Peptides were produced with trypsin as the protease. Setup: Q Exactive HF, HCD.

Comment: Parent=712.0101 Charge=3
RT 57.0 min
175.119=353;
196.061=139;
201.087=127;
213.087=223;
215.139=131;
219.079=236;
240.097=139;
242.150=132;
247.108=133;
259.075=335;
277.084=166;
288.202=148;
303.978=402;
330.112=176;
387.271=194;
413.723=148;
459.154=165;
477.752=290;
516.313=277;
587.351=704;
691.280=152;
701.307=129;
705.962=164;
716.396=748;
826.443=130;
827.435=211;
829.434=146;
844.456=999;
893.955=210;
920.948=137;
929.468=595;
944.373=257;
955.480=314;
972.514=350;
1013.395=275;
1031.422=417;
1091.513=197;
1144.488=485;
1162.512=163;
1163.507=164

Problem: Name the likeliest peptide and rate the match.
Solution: EM(ox)AEERAESLQQEAEVLR
How sure: confident

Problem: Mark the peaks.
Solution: 844.456 y7, 716.396 y6, 587.351 y5, 929.468 y16(2+), 1144.488 b10-18, 1031.422 b9-18, 175.119 y1, 972.514 y8, 259.075 b2-18, 955.480 y8-17, 477.752 y8-18(2+), 516.313 y4, 944.373 b8-18, 219.079 int. M(ox)A, 213.087 b2-64, 827.435 y7-17, 893.955 y15(2+), 387.271 y3, 330.112 b3-18, 277.084 b2, 459.154 b4-18, 1163.507 b10 isotope, 1162.512 b10, 288.202 y2, 413.723 y7-18(2+), 829.434 y14(2+), 920.948 y16-17(2+), 242.150 int. LQ, 826.443 y7-18, 701.307 b12-17(2+), 201.087 int. AE

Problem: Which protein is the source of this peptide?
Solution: Dynactin subunit 1 (DCTN1, A0A3Q1LJA4), residues 350 to 367.

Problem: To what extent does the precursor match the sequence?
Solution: Theoretical m/z 712.0075; mass error +3.6 ppm.